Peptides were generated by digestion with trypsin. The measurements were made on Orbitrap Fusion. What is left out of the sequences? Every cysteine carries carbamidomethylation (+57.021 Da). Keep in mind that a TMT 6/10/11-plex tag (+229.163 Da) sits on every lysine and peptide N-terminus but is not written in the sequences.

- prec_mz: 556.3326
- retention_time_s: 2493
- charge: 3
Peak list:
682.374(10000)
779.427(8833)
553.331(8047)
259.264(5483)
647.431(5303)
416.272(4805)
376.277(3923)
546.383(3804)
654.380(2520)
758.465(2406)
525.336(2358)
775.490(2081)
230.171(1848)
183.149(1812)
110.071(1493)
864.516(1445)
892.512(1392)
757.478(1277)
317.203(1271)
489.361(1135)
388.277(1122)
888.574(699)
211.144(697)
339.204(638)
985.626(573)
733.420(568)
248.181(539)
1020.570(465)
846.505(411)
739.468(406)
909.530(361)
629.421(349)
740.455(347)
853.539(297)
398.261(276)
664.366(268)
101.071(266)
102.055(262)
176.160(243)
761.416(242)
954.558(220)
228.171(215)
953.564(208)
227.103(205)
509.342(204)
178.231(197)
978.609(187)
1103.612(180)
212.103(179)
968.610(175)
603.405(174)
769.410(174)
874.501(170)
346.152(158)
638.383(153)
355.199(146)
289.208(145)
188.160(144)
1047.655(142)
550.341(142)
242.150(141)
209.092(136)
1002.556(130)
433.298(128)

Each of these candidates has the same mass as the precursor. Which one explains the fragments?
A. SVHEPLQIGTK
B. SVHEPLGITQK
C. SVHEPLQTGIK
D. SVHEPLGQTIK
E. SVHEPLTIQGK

SVHEPLQTGIK, choice C.

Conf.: 99%
Fragment assignments: 376.28 is y1; 489.36 is y2; 546.38 is y3; 647.43 is y4; 775.49 is y5; 888.57 is y6; 985.63 is y7; 317.20 is b1; 416.27 is b2; 553.33 is b3; 682.37 is b4; 779.43 is b5; 892.51 is b6; 1020.57 is b7; 629.42 is y4-18; 757.48 is y5-18; 758.47 is y5-17; 398.26 is b2-18; 664.37 is b4-18; 761.42 is b5-18; 874.50 is b6-18; 1002.56 is b7-18; 1103.61 is b8-18; 289.21 is a1; 388.28 is a2; 525.34 is a3; 654.38 is a4; 864.52 is a6; 183.15 is int PL-28; 209.09 is int EP-18; 211.14 is int PL; 227.10 is int EP; 242.15 is int LQ; 339.20 is int PLQ; 101.07 is immonium Q; 102.06 is immonium E; 110.07 is immonium H; 230.17 is intact tag